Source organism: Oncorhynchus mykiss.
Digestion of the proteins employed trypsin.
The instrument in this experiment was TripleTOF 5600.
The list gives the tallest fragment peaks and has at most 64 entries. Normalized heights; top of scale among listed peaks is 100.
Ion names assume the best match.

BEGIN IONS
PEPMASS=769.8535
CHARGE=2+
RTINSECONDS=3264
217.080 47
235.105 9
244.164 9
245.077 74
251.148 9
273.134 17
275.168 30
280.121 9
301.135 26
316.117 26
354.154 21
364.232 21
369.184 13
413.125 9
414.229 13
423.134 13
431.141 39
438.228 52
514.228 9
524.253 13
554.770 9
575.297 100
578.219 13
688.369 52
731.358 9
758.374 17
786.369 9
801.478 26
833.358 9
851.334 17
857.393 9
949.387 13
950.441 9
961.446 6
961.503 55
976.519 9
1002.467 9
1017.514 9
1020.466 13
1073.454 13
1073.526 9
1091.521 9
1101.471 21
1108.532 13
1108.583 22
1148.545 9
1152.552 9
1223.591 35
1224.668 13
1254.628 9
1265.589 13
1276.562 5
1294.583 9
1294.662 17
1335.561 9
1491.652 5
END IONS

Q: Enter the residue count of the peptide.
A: Number of residues: 13.

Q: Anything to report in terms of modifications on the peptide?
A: Yes, the following: carbamidomethylation on C6.

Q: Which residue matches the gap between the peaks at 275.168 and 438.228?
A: The two peaks differ by 163.060; this matches tyrosine (Y), residue mass 163.063.

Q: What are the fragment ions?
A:
217.080 a2
245.077 b2
275.168 y3
316.117 b3
413.125 b4-18
423.134 internal DFC[Carbamidomethyl]
431.141 b4
438.228 y4
575.297 y5
578.219 b5
688.369 y6
851.334 b7
961.503 y8
1091.521 y9-17
1101.471 b9
1223.591 y10
1335.561 b11

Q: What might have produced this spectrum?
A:
1) DEADFC[Carbamidomethyl]IIHYAGK | 99%